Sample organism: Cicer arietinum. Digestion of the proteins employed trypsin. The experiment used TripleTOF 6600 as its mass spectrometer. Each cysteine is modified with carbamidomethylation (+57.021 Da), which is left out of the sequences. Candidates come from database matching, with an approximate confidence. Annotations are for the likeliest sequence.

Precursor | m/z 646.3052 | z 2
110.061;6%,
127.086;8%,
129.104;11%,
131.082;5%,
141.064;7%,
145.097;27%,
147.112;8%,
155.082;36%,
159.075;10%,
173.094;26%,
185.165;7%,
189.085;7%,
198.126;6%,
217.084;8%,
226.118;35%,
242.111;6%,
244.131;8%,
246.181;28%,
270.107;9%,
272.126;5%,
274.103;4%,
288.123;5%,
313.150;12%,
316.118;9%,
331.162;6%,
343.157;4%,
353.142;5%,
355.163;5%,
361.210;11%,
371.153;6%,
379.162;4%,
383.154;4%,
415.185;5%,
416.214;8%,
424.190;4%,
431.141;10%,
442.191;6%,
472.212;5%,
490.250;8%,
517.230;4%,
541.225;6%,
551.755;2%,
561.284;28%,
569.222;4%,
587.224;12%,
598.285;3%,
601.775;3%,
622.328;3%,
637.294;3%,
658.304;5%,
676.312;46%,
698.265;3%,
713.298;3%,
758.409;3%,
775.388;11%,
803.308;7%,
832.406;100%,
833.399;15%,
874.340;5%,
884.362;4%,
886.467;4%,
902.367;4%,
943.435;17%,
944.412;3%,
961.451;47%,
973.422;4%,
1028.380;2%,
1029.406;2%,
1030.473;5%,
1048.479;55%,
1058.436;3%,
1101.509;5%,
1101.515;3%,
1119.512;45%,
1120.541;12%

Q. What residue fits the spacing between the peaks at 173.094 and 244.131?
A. That is a gap of 71.037, so it matches alanine (A) (residue mass 71.037).

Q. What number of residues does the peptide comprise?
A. The peptide has 13 residues.

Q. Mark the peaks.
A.
129.104: y1-H2O
131.082: internal AS-CO
145.097: a2
147.112: y1
155.082: b2-H2O
159.075: internal AS
173.094: b2
217.084: internal SE
226.118: b3-H2O
244.131: b3
246.181: y2
272.126: internal GVD
274.103: internal SEG
313.150: b4-H2O
331.162: b4
361.210: y3
415.185: internal VDAE
431.141: internal DAED
442.191: b5-H2O
490.250: y4
517.230: b6
551.755: y11-NH3++
561.284: y5
598.285: b7-H2O
601.775: y12-H2O++
637.294: prec-H2O++
658.304: y6-H2O
676.312: y6
713.298: b8-H2O
775.388: y7
832.406: y8
943.435: y9-H2O
944.412: y9-NH3
961.451: y9
1030.473: y10-H2O
1048.479: y10
1101.509: y11-H2O
1119.512: y11

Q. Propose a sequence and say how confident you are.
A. ATASEGVDAEDVK
P(correct): 99%
Next best: nothing close